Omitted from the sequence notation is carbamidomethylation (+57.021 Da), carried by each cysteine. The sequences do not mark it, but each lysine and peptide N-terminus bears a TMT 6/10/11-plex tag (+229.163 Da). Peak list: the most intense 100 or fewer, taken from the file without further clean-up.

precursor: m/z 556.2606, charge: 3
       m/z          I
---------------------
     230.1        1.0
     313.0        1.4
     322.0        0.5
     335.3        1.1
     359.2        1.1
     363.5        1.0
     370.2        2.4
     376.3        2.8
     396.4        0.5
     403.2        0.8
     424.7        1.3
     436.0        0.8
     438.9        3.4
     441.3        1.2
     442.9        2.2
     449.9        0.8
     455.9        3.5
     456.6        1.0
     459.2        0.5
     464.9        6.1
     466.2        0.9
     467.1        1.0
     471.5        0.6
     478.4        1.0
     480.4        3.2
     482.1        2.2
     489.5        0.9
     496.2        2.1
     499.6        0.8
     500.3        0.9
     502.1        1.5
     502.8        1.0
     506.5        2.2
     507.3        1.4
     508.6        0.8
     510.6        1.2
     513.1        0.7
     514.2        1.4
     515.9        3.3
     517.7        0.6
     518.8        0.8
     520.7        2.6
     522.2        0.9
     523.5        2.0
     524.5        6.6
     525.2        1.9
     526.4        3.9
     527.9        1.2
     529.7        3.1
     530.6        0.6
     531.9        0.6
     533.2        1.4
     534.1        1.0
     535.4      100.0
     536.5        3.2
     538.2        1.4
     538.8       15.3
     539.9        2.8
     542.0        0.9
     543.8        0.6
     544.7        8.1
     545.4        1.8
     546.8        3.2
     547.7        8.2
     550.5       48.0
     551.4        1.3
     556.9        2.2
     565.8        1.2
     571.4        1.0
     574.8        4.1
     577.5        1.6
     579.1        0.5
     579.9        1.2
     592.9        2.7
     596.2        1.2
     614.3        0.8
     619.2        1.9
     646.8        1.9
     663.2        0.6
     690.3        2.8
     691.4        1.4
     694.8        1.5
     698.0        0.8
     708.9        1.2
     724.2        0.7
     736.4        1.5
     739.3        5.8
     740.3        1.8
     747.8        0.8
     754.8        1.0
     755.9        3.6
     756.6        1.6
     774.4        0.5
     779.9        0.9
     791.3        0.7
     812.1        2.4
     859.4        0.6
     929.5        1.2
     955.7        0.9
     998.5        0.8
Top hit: EHQDHTAHCFR
Posterior probability: 99%
PTMs: only the fixed ones; Elemental formula: C67[13C]4H104N23[15N]O21S; Calculated mass: 1665.7633 Da; Intensity explained: 23%; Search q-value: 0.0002; Species: Rattus norvegicus
Identified fragments: 370.2 -> b4^2 | 438.9 -> b5^2 | 464.9 -> y7^2 | 482.1 -> y3 | 496.2 -> b2 | 550.5 -> precursor-H2O^3 | 690.3 -> y5 | 691.4 -> y5 iso1 | 739.3 -> b4 | 740.3 -> b4 iso1

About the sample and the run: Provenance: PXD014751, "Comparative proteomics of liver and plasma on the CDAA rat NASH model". Source organism: Rattus norvegicus. Conditions of this sample: strain: Han Wistar (RjHan:WI); time: 12 weeks on diet; diet: CDAA and CSAA animals mixed in one TMT plex. The sample was digested using trypsin. Peptides were fragmented with CID and the spectra were recorded on Orbitrap Fusion Lumos. Low-resolution MS/MS; allow 0.5 m/z on fragment masses.